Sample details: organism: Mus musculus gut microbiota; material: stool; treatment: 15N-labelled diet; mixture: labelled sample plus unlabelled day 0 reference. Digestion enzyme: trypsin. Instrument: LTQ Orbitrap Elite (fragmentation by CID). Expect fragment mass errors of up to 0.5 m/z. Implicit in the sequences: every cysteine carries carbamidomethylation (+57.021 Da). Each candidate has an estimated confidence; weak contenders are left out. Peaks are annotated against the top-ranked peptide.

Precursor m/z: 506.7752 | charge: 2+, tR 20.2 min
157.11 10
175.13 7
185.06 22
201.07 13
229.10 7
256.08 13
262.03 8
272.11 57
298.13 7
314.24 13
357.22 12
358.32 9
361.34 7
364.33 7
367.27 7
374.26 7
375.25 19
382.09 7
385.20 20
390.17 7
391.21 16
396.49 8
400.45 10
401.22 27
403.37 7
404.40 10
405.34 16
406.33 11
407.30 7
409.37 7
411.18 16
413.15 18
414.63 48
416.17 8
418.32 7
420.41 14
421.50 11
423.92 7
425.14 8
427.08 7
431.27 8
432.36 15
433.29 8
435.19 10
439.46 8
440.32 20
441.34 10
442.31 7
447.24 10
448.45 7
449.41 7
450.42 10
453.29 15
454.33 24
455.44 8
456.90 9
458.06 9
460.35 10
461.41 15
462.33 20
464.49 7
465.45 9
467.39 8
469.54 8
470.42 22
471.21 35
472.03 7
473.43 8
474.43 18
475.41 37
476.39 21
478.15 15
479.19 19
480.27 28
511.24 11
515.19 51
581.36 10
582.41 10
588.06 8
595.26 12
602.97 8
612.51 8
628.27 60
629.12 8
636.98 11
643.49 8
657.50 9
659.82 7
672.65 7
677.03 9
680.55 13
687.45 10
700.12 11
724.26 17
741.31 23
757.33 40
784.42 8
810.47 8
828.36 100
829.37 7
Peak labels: 175.13 is y1 +R, 272.11 is y2 +P, 401.22 is y3 +E, 515.19 is y4 +N, 628.27 is y5 +L, 757.33 is y6 +E, 828.36 is y7 +A, 414.63 is y7++, 471.21 is y8++ +L, 185.06 is b2 +AL, 256.08 is b3 +A, 385.20 is b4 +E, 741.31 is b7 +LNE, 480.27 is b5-H2O, 595.26 is b6-NH3, 724.26 is b7-NH3, 157.11 is a2, 629.12 is y5 isotope, 829.37 is y7 isotope
Potential peptides:
  ALAELNEPR (near certain, 99%)
Chemical formula: C43H73N13O15; Cleavages seen: 8 of 8; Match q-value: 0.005; Observed mass: 1011.536 Da; Cleavage: one end was not made by the enzyme